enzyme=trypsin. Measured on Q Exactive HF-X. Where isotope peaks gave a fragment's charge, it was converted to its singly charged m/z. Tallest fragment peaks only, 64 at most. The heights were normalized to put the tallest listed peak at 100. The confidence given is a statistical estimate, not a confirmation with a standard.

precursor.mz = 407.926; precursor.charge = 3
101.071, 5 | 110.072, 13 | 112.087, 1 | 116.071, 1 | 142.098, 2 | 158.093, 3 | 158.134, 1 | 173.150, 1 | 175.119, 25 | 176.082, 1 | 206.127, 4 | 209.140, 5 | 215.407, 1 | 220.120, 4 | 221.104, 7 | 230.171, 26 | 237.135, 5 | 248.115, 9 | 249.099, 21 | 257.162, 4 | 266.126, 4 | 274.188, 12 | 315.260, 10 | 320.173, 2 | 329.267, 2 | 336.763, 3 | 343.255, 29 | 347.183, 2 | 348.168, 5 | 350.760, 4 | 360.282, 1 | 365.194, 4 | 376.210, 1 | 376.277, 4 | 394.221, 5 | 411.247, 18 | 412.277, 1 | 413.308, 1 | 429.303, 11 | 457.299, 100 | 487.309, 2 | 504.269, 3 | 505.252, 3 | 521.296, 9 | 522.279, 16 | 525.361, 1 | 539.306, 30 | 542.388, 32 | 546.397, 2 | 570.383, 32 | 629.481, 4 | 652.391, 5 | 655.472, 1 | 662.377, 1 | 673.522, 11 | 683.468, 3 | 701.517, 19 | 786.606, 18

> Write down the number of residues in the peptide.
The peptide has 8 residues.

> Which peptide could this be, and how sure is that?
1. (tmt)-LNLIQHVR - very strong

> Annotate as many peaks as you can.
- imm. Q, 101.071
- imm. H, 110.072
- imm. R-NH3, 112.087
- y_1-NH3+, 158.093
- y_1+, 175.119
- y_3++, 206.127
- HV-CO internal, 209.140
- whole tag, 230.171
- HV internal, 237.135
- y_2-NH3+, 257.162
- QH internal, 266.126
- y_2+, 274.188
- a_1+, 315.260
- b_1+, 343.255
- QHV internal, 365.194
- y_3-NH3+, 394.221
- y_3+, 411.247
- a_2+, 429.303
- b_2+, 457.299
- y_4-H2O+, 521.296
- y_4-NH3+, 522.279
- y_4+, 539.306
- a_3+, 542.388
- b_3+, 570.383
- y_5+, 652.391
- a_4+, 655.472
- b_4+, 683.468

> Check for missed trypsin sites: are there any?
None present.

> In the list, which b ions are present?
b1, b2, b3 and b4.